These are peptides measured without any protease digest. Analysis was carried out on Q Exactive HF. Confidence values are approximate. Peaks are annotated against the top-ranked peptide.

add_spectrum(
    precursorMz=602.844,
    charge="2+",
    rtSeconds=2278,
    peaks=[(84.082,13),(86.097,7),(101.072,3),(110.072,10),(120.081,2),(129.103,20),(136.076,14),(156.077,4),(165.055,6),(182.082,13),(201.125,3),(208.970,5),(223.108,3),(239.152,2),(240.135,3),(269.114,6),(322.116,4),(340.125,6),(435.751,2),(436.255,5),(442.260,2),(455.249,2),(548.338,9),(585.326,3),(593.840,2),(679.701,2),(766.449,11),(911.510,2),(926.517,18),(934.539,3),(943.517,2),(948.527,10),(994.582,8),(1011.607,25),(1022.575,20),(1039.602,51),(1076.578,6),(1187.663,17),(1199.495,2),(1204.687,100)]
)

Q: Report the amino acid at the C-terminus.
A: Residue: phenylalanine (F).

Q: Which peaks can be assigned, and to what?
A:
948.527  y7
1076.578  y8 +Q
926.517  b7
1039.602  b8 +L
239.152  b2-H2O
240.135  b2-NH3
455.249  b7-NH3 2+
1022.575  b8-NH3
1011.607  a8
593.840  precursor-H2O 2+
1204.687  precursor
84.082  Imm-K-NH3
86.097  Imm-L/I
101.072  Imm-Q
120.081  Imm-F

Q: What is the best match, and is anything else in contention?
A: KQKREQQLF, near certain, 99%

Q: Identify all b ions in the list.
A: b7 and b8.

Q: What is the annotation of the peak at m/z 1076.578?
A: Peak m/z 1076.578 -> y8: the last 8 residues (QKREQQLF), charge 1+.